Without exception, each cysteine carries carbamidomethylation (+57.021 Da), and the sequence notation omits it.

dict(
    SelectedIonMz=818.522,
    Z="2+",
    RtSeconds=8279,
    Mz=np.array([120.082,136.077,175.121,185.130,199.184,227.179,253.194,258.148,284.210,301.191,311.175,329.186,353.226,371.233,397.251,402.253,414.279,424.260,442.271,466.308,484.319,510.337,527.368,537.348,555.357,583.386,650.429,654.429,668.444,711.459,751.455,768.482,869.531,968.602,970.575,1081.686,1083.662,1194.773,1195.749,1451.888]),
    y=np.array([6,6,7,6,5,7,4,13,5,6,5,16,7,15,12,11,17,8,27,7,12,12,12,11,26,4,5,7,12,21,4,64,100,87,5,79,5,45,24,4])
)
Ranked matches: {"LASGLLLVTGPLVLNR": "firm"}
Formula: C75H134N20O20; Calculated mass: 1635.0083 Da; Matched intensity: 83%; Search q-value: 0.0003; Protein match: Large ribosomal subunit protein eL6 (RPL6, Q02878); Position in protein: 168-183; Species: Homo sapiens; Termini: one end was not made by the enzyme; Order taken from the database: L1-A2, S3-G4, P11-V13, L14-N15
What each peak is:
y8 869.53
y9 968.60
y10 1081.69
y7 768.48
y11 1194.77
b5 442.27
b6 555.36
y6 711.46
a5 414.28
b4 329.19
int SGLL 371.23
int SGL 258.15
b7 668.44
b6-H2O 537.35
y3 402.25
b5-H2O 424.26
int LL 227.18
y1 175.12
y12++ 654.43
a4 301.19
b2 185.13
b4-H2O 311.18
int LL-CO 199.18
b7-H2O 650.43
y7-NH3 751.46

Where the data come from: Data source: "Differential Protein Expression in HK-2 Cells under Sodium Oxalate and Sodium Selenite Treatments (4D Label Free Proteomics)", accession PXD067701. The sample was obtained from Homo sapiens. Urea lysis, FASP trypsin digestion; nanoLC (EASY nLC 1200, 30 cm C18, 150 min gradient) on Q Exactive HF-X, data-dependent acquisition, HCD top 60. Recorded for this sample: strain: HK-2; material: cells. Proteins were proteolysed with trypsin. Tandem mass spectra were obtained by HCD.